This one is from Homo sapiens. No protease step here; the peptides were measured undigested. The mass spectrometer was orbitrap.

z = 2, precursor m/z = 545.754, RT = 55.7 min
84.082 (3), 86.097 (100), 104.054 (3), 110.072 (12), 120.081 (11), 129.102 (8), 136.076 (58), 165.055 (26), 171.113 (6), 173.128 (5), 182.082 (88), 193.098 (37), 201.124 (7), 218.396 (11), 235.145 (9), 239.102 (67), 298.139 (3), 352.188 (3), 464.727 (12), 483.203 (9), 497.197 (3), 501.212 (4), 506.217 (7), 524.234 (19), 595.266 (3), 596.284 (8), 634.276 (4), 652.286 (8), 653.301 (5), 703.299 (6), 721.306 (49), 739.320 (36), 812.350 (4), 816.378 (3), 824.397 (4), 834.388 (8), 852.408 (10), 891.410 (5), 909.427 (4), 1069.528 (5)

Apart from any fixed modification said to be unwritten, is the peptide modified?
Nope.

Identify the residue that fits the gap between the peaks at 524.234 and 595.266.
For a gap of 71.032, the match is alanine (A), with residue mass 71.037.

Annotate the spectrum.
86.097 → immonium L/I
104.054 → immonium M
110.072 → immonium H
136.076 → immonium Y
171.113 → int(LG)
173.128 → int(SL-CO)
182.082 → y1
201.124 → int(SL)
239.102 → y2
298.139 → b6^2
352.188 → y3
501.212 → int(PGMAGS)
506.217 → b5-H2O
524.234 → b5
595.266 → b6
634.276 → b7-H2O
652.286 → b7
721.306 → b8-H2O
739.320 → b8
834.388 → b9-H2O
852.408 → b9
891.410 → b10-H2O
909.427 → b10

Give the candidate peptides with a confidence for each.
* HTPGMAGSLGY [98%]

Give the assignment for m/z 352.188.
The peak at m/z 352.188 comes from y3, that is, the last 3 residues (LGY), charge 1+.